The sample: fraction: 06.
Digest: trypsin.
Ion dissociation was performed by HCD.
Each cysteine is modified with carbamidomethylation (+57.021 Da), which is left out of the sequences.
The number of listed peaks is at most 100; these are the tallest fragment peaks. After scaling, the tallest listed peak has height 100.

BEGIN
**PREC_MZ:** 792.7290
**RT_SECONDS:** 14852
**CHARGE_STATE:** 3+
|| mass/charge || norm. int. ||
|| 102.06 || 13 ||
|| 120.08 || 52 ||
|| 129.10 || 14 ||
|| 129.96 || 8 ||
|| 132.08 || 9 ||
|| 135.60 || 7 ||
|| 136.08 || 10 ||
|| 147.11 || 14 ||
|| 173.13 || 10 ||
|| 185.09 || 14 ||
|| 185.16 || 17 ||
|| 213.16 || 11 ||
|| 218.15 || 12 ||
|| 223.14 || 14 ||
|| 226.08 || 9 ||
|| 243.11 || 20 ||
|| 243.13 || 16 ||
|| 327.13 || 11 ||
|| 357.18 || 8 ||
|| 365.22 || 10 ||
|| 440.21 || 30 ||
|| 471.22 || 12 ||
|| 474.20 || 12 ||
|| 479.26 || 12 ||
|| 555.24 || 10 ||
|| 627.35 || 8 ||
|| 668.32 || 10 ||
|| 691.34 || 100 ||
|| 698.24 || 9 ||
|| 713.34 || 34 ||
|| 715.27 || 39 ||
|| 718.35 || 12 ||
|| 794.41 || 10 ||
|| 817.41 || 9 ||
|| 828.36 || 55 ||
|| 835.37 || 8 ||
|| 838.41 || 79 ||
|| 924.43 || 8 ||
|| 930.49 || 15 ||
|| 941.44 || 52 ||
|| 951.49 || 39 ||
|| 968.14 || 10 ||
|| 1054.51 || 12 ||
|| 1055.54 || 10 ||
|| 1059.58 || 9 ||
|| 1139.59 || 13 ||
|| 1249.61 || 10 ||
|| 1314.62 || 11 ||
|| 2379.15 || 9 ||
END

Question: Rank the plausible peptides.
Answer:
  CPVDNEILLENQLFPDNFAK [highly likely]

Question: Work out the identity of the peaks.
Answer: 147.11 y1+, 218.15 y2+, 365.22 y3+, 479.26 y4+, 691.34 y6+, 838.41 y7+, 951.49 y8+, 715.27 b6+, 828.36 b7+, 941.44 b8+, 1054.51 b9+, 129.10 y1-H2O+, 698.24 b6-NH3+, 243.11 int. NQ, 243.13 int. EI, 327.13 int. PDN, 357.18 int. NEI, 474.20 int. FPDN, 555.24 int. PVDNE, 668.32 int. PVDNEI, 102.06 immonium E, 120.08 immonium F

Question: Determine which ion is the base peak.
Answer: The ion y6+ gives the peak at m/z 691.34; it corresponds to the last 6 residues (PDNFAK), charge 1+.

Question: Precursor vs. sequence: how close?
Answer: Compared with the calculated m/z (792.7229), the error amounts to +7.7 ppm.

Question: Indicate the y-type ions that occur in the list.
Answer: y1, y2, y3, y4, y6, y7 and y8.